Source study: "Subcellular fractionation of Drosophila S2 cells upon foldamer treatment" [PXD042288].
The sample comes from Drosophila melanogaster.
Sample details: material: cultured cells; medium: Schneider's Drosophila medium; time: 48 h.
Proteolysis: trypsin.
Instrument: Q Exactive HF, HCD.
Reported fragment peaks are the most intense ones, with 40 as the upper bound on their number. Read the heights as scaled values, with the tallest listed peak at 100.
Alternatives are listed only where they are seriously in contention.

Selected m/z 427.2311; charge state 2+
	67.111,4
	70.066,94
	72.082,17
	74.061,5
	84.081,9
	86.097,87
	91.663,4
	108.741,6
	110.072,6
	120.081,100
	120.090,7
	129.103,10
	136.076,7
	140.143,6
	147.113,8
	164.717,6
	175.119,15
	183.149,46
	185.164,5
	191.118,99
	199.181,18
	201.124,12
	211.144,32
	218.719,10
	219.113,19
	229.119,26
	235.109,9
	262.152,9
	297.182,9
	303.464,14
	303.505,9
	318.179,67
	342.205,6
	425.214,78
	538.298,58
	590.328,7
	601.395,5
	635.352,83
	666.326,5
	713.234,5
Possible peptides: {"AFPLYSR": "near certain"}
Modifications: none
Monoisotopic mass: 852.4494 Da
Mass error: -2.0 ppm
Matched intensity: 78%
Backbone bonds with an ion: 5 of 6
Neutral mass: 852.448 Da
Order not fixed by the main ion series: A1-F2
Ion assignments: P immonium at 70.07, L/I immonium at 86.10, F immonium at 120.08, Y immonium at 136.08, y1 at 175.12, internal-PL-CO at 183.15, a2 at 191.12, internal-PL at 211.14, b2 at 219.11, y2 at 262.15, y5++ at 318.18, y3 at 425.21, y4 at 538.30, y5 at 635.35